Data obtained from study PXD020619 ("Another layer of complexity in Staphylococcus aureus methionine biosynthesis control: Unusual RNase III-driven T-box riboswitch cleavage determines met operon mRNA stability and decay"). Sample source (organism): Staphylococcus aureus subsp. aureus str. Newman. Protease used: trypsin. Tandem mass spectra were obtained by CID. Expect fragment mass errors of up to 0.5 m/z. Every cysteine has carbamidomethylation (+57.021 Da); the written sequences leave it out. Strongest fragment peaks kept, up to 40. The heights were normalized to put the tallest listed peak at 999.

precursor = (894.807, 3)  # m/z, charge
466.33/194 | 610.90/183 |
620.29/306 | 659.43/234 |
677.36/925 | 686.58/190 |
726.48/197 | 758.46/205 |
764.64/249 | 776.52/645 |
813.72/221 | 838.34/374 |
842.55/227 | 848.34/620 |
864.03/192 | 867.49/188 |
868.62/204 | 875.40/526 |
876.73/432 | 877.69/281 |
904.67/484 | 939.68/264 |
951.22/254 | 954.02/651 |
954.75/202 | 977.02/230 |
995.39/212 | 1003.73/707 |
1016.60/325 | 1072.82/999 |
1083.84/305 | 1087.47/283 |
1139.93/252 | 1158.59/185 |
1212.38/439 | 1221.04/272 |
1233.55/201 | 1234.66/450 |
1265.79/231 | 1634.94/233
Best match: GPSASLLVQNGTLNVGDAIVVGNTYGR(+10)
Assignment confidence: 60%
Alternative assignments: something unlisted (40%)
Observed mass: 2681.399 Da
Annotated peaks: 610.90 b13-18^2; 620.29 y5; 659.43 y6-18; 677.36 y6; 726.48 b15^2; 758.46 y7-18; 776.52 y7; 848.34 b18^2; 875.40 y8; 904.67 b19^2; 954.02 b20^2; 1003.73 b21^2; 1139.93 b24^2; 1212.38 b25-18^2 or y24-18^2; 1221.04 y24^2 or b25^2